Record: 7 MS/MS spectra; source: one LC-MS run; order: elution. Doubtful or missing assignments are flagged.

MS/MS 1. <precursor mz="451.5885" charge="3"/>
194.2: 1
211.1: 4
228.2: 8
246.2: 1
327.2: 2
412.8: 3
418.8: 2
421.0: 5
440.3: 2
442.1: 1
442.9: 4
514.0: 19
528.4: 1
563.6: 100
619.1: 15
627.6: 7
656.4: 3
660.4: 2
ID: VQVGEPSKPANVK (0.99)
Modified residues: none | Elemental formula: C59H101N17O19 | Matched intensity: 92% | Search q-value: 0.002 | Cleavage: one end was not made by the enzyme
Peak labels:
* 211.1 = b2-NH3
* 228.2 = b2
* 246.2 = y2
* 327.2 = b3
* 418.8 = y12³⁺
* 421.0 = y8²⁺
* 514.0 = y10²⁺
* 563.6 = y11²⁺
* 619.1 = y12-NH3²⁺
* 627.6 = y12²⁺
* 656.4 = y6

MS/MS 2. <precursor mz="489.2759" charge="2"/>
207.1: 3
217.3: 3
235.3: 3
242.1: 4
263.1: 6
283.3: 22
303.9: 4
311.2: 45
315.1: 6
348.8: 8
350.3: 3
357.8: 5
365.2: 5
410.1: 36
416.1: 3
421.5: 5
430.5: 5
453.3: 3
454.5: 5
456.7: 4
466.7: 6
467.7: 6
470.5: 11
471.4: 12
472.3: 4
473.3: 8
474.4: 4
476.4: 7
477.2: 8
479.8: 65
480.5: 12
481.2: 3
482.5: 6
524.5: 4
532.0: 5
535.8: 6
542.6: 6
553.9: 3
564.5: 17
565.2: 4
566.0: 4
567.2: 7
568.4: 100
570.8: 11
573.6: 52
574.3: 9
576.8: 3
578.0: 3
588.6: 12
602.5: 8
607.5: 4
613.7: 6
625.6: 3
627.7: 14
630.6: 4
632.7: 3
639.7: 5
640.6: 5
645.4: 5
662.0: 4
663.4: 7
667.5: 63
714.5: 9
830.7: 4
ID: FYVPGVAPK (0.99)
Modified residues: none | Elemental formula: C49H72N10O11 | Matched intensity: 52% | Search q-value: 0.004 | Cleavage: one end was not made by the enzyme
Peak labels:
* 283.3 = a2
* 311.2 = b2
* 410.1 = b3
* 471.4 = y5
* 472.3 = y5+i
* 479.8 = prec-H2O²⁺
* 564.5 = b5
* 568.4 = y6
* 645.4 = b6-H2O
* 663.4 = b6
* 667.5 = y7

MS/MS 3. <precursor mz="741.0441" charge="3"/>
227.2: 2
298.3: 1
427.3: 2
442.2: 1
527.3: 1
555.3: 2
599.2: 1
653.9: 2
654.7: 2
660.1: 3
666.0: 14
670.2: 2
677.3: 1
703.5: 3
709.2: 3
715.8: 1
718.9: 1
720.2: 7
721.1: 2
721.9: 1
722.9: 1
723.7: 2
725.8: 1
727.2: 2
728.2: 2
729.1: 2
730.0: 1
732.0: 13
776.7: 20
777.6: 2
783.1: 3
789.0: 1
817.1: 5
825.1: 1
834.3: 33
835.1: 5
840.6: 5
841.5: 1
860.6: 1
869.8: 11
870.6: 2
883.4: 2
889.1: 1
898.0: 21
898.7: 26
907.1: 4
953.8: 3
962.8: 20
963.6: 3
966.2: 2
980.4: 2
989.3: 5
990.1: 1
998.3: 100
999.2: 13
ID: IIAEGAN[Deamidated]GPTTM[Oxidation]GADKIFLER (0.85)
Modified residues: deamidation on N7 and oxidation on M12 | Elemental formula: C96H157N25O33S | Matched intensity: 61% | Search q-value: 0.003
Peak labels:
* 227.2 = b2
* 427.3 = b4
* 555.3 = b6
* 666.0 = y19³⁺
* 703.5 = y20³⁺
* 776.7 = y14²⁺
* 834.3 = y15²⁺
* 869.8 = y16²⁺
* 898.0 = y17²⁺
* 962.8 = y18²⁺
* 998.3 = y19²⁺

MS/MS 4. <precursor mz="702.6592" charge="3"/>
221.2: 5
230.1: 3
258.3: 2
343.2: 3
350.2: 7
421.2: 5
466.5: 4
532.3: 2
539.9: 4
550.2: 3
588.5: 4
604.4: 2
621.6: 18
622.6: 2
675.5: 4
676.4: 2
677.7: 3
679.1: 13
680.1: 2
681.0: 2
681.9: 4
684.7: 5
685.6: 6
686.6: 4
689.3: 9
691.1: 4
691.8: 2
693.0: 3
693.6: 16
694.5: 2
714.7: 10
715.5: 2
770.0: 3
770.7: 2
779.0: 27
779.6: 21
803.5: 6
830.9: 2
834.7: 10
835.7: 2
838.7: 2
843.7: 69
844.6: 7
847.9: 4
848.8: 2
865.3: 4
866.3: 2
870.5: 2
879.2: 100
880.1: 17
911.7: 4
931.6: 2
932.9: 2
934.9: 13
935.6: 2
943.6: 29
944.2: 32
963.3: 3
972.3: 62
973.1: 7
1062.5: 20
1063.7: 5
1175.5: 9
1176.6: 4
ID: YGEAEEAN[Deamidated]YFKQANELTK (0.95)
Modified residues: deamidation on N8 | Elemental formula: C93H136N22O34 | Matched intensity: 63% | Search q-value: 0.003
Peak labels:
* 221.2 = b2
* 343.2 = y3-H2O
* 350.2 = b3
* 421.2 = b4
* 539.9 = y9²⁺
* 550.2 = b5
* 604.4 = y5
* 621.6 = y10²⁺
* 675.5 = y6
* 679.1 = y11²⁺
* 714.7 = y12²⁺
* 779.0 = y13²⁺
* 803.5 = y7
* 834.7 = y14-H2O²⁺
* 843.7 = y14²⁺
* 865.3 = b8
* 866.3 = b8+i
* 879.2 = y15²⁺
* 931.6 = y8
* 943.6 = y16²⁺
* 972.3 = y17²⁺
* 1175.5 = b10
* 1176.6 = b10+i

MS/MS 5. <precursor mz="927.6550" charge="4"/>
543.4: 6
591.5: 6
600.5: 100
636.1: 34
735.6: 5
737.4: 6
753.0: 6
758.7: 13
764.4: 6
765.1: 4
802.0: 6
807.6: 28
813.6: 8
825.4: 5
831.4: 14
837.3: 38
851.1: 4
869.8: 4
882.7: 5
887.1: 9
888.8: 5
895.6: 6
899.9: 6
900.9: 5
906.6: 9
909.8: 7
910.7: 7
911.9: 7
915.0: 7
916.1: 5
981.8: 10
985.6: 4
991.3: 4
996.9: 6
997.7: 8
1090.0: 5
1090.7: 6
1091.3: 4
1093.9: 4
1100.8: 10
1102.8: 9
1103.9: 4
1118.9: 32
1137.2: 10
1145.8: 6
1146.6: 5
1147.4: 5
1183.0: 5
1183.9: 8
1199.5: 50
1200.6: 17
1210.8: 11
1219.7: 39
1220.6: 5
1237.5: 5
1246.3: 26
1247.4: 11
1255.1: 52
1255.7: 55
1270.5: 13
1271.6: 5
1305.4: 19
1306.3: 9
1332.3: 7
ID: QSEYTGAPVM[Dioxidation]MDKQSLYNQSFAPGPYDNFSM[Oxidation]R (0.15); or QSEYTGAPVM[Dioxidation]MDKQSLYNQSFAP[Oxidation]GPYDNFSMR (0.10); or QSEYTGAPVMM[Dioxidation]DKQSLYNQSFAPGPYDNFSM[Oxidation]R (0.10)
Same sequence; the site is what is uncertain.
Peak labels under the best match:
* 600.5 = y10²⁺
* 636.1 = y11²⁺
* 737.4 = b7
* 899.9 = b16²⁺
* 981.8 = b17²⁺
* 1102.8 = b19²⁺
* 1137.2 = b20-H2O²⁺
* 1199.5 = y10
* 1200.6 = y10+i
* 1219.7 = b21²⁺
* 1246.3 = b22-H2O²⁺
* 1255.1 = b22²⁺
* 1270.5 = y11
* 1271.6 = y11+i
* 1332.3 = b24²⁺

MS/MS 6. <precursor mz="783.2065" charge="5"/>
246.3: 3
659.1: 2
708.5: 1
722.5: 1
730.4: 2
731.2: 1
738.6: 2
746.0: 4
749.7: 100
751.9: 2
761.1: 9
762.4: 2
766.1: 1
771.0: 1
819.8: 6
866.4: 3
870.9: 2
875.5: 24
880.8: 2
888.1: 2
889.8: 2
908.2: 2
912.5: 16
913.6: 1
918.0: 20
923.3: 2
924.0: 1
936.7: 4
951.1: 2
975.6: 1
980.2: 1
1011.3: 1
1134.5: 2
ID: IGPPSGEPIDTTDSGVKAYGPGLKN[Deamidated]GIADKPAVFTVDAR (0.50); or IGPPSGEPIDTTDSGVKAYGPGLKNGIADKPAVFTVDAR via the M+1 peak (0.05)
Deamidation and a 13C precursor both add about 1 Da.
Peak labels under the best match:
* 246.3 = y2
* 730.4 = y14²⁺
* 875.5 = b27³⁺

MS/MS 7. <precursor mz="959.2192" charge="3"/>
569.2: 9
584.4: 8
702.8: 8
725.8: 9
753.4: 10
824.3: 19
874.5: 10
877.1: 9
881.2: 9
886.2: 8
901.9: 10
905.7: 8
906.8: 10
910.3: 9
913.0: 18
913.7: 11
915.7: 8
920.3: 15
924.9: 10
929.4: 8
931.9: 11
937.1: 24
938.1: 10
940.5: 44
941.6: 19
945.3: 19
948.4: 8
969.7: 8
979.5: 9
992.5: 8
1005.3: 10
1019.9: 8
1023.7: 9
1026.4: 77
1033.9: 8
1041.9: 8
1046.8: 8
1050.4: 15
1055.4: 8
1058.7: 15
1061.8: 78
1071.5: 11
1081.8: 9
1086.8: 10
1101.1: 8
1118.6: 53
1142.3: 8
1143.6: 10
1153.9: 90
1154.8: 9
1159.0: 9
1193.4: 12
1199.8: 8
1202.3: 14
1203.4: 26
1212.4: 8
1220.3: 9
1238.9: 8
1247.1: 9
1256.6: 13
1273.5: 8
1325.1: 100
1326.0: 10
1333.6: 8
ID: LIGDAVAIALINFLSELVNRYLLSEK via the M+1 peak (0.99)
Modified residues: none | Elemental formula: C133H220N32O38 | Matched intensity: 49% | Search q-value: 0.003
Peak labels:
* 569.2 = b6
* 725.8 = y12²⁺
* 753.4 = b8
* 824.3 = b9
* 913.0 = y15²⁺
* 1005.3 = y8-NH3
* 1026.4 = y17²⁺
* 1050.4 = b11
* 1061.8 = b20²⁺ or y18²⁺
* 1118.6 = y19²⁺
* 1143.6 = b21²⁺
* 1153.9 = y20²⁺
* 1238.9 = y22²⁺
* 1256.6 = b23²⁺
* 1325.1 = y24²⁺

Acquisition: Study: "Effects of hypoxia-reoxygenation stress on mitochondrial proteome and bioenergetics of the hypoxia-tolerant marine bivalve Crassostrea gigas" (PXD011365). Source species: Magallana gigas. Conditions of this sample: material: gill mitochondria. The digestion used trypsin. Note that fragmentation was by CID. Fragments were measured at unit resolution, so match them within 0.5 m/z.